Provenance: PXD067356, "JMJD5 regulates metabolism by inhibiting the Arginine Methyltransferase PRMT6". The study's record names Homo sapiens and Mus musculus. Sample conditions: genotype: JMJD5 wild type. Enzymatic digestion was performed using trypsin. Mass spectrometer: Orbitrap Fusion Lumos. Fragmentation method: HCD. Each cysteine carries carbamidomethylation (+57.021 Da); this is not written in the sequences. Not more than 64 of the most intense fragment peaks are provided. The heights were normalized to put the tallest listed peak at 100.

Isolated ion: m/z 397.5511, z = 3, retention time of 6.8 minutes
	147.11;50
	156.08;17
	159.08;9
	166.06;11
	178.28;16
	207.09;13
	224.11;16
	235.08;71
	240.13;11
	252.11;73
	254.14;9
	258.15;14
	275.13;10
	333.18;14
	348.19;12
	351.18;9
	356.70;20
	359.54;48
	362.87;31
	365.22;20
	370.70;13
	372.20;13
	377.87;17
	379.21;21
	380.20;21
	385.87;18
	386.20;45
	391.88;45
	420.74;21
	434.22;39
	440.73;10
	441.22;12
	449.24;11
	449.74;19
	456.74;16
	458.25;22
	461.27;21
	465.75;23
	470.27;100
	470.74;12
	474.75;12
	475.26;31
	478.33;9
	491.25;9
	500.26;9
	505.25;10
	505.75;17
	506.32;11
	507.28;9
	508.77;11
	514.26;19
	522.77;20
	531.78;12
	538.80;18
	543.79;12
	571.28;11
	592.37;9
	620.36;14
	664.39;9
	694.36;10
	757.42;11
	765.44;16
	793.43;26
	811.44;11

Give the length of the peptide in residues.
10 residues.

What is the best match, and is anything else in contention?
NHVRIHTGEK (prob. 99%)

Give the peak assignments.
147.11 is y1, 159.08 is internal TG, 224.11 is a2, 235.08 is b2-NH3, 252.11 is b2, 254.14 is b4(2+), 258.15 is y2-H2O, 333.18 is y3, 351.18 is b3, 359.54 is y9(3+), 370.70 is b6-NH3(2+), 379.21 is b6(2+), 391.88 is precursor-NH3(3+), 420.74 is y7(2+), 434.22 is y4, 449.24 is b8-H2O(2+), 449.74 is b8-NH3(2+), 458.25 is b8(2+), 461.27 is y8-H2O(2+), 470.27 is y8(2+), 506.32 is internal HVRI, 507.28 is b4, 514.26 is b9-NH3(2+), 522.77 is b9(2+), 538.80 is y9(2+), 571.28 is y5, 592.37 is a5, 620.36 is b5, 757.42 is b6